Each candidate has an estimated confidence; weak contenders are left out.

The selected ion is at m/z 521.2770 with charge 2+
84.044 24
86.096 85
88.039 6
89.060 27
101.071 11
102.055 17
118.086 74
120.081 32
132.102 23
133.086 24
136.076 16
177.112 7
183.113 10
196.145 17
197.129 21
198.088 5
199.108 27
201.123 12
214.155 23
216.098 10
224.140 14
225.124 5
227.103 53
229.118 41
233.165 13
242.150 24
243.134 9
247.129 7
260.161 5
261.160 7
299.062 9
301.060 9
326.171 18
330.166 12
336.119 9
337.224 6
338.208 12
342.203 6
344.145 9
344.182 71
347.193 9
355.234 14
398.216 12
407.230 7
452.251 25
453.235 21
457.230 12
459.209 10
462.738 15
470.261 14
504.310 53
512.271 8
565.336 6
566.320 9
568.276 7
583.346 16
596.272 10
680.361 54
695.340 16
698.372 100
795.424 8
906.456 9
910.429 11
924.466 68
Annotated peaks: 118.086 y1 +V, 247.129 y2 +E, 344.182 y3 +P, 459.209 y4 +D, 242.150 b2 +QL, 355.234 b3 +L, 470.261 b4 +D, 583.346 b5 +L, 698.372 b6 +D, 795.424 b7 +P, 924.466 b8 +E, 229.118 y2-H2O, 326.171 y3-H2O, 224.140 b2-H2O, 225.124 b2-NH3, 337.224 b3-H2O, 338.208 b3-NH3, 452.251 b4-H2O, 453.235 b4-NH3, 565.336 b5-H2O, 566.320 b5-NH3, 680.361 b6-H2O, 906.456 b8-H2O, 101.071 a1, 214.155 a2, 512.271 precursor-H2O 2+, 199.108 internal PE-CO, 227.103 internal PE, 342.203 internal LLD, 344.145 internal DLD, 457.230 internal LDLD, 84.044 imm(E-H2O), 86.096 imm(L/I), 88.039 imm(D), 102.055 imm(E)
Proposed sequence: QLLDLDPEV (99%)
Elemental formula: C46H76N10O17; Bond coverage: 7 of 8; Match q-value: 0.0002; Protein match: Golgi phosphoprotein 3 (GOLPH3, Q9H4A6); Organism: Homo sapiens

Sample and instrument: The analysed material came from Homo sapiens. Experimental condition: run type: fraction series; strain: SK-N-MC expressing HLA-A*02:01; material: cells; health: Ewing sarcoma; treatment: interferon gamma; dose: 100 IU/mL; time: 24 h; extract: HLA class I peptides (bb7.2 immunoprecipitation); fraction: 6. No enzymatic digestion preceded the measurement of these peptides. These are HCD spectra acquired on Orbitrap Fusion.